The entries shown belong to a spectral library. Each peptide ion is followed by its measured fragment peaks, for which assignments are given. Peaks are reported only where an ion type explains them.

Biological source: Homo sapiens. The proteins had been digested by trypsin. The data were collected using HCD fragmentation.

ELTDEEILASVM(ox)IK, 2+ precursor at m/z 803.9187
[129.103,18][y1-H2O]  [130.087,8][y1-NH3]  [147.113,17][y1]  [199.072,8][internal TD-H2O]  [215.140,80][a2]
[217.083,38][internal TD]  [225.124,35][b2-H2O]  [241.083,18][internal EE-H2O]  [243.135,32][b2]  [245.078,43][internal DE]
[259.094,26][internal EE]  [260.198,20][y2]  [326.173,34][b3-H2O]  [328.115,16][internal TDE-H2O]  [343.235,37][y3-CH4SO]
[346.124,36][internal TDE]  [354.165,7][internal EEI-H2O]  [356.110,17][internal DEE-H2O]  [372.177,18][internal EEI]  [374.120,34][internal DEE]
[407.233,62][y3]  [441.199,16][b4-H2O]  [442.305,22][y4-CH4SO]  [475.168,34][internal TDEE]  [487.205,6][internal DEEI]
[506.304,19][y4]  [529.337,62][y5-CH4SO]  [570.244,38][b5-H2O]  [588.256,7][b5]  [593.337,67][y5]
[600.375,80][y6-CH4SO]  [664.372,100][y6]  [699.289,22][b6-H2O]  [713.457,85][y7-CH4SO]  [717.288,7][b6]
[777.460,94][y7]  [812.374,7][b7-H2O]  [826.544,47][y8-CH4SO]  [890.546,40][y8]  [955.583,25][y9-CH4SO]
[1019.588,26][y9]  [1263.656,9][y11]  [1300.699,15][y12-CH4SO]
Probability: 0.99

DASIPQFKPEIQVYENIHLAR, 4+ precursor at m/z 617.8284
[110.071,15][imm H]  [120.080,41][imm F]  [136.075,27][imm Y]  [158.093,13][y1-NH3]  [159.076,63][a2]
[173.129,25][internal SI-CO]  [175.119,64][y1]  [187.071,48][b2]  [201.123,14][internal SI]  [226.119,58][internal PQ]
[227.103,32][internal PE]  [246.157,14][y2]  [248.653,12][y4 2+]  [256.093,88][b3-H2O]  [274.103,68][b3]
[276.171,19][internal FK]  [340.189,13][internal PEI]  [359.241,22][y3]  [369.177,30][b4-H2O]  [373.188,21][internal PQF]
[468.247,17][internal PEIQ]  [496.298,48][y4]  [501.283,16][internal PQFK]  [508.272,20][y8 2+]  [557.805,14][y9 2+]
[613.323,16][precursor-H2O 4+]  [723.425,37][y6]  [852.466,49][y7]  [1015.531,100][y8]  [1114.599,51][y9]
Probability: 0.99

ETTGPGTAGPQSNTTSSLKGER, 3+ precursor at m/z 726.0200
[175.119,10][y1]  [203.102,4][a2]  [213.087,11][b2-H2O]  [313.150,8][internal PQS]  [314.135,8][b3-H2O]
[361.181,9][y3]  [525.233,8][b6-H2O]  [615.640,8][y19 3+]  [702.857,25][y13 2+]  [731.366,100][y14 2+]
[766.886,63][y15 2+]  [776.428,11][y7]  [817.408,25][y16 2+]  [877.462,8][y8]  [885.937,23][y18-NH3 2+]
[894.440,64][y18 2+]  [922.957,22][y19 2+]  [923.453,32][y19 2+ M+1]  [973.477,10][y20 2+]  [1092.570,8][y10]
[1179.593,12][y11]
Probability: 0.99